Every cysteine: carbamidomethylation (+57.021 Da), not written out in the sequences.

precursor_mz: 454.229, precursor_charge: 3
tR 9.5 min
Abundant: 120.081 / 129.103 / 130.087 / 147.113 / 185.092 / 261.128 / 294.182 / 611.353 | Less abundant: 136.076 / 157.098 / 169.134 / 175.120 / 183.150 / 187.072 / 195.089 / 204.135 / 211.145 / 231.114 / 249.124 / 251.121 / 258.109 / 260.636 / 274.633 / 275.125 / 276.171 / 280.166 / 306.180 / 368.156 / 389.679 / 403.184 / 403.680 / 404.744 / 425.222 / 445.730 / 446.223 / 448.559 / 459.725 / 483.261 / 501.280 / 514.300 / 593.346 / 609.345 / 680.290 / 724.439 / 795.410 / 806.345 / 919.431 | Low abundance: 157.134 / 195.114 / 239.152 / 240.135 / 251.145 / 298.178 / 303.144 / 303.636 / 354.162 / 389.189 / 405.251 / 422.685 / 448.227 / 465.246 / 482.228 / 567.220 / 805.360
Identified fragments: 120.08 [immonium F] | 129.10 [y1-18] | 130.09 [y1-17] | 147.11 [y1] | 239.15 [b2-18] | 240.14 [b2-17] | 258.11 [internal-GEA] | 274.63 [b5-18^2] | 275.13 [b5-17^2] | 276.17 [y2-18] | 294.18 [y2] | 303.14 [b6-18^2] | 303.64 [b6-17^2] | 368.16 [b7-17^2] | 403.18 [b8-18^2] | 403.68 [b8-17^2] | 425.22 [y3] | 448.23 [p-18^3] | 448.56 [p-18^3 iso1] | 459.73 [b9-18^2] | 609.35 [y5] | 795.41 [y7] | 805.36 [b8-18] | 806.35 [b8-17] | 919.43 [b9-17]
Top candidate: QKDGHGEAIMFK
How sure: 0.90
Could also be: none in contention
Modifications: none
Formula: C59H93N17O18S
Theoretical neutral mass: 1359.6605 Da
Bond coverage: 5 of 11
Protein's organism: Homo sapiens

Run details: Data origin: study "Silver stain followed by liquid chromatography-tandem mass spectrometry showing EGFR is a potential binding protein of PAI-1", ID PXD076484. The sample under study is from Homo sapiens. Sample details: strain: Panc-1; material: pancreatic ductal adenocarcinoma cells; treatment: pull-down with bait Flag-PAI-1; extract: anti-Flag immunoprecipitate. The digestion used trypsin. Fragment spectra were generated by HCD and measured on Q Exactive Plus.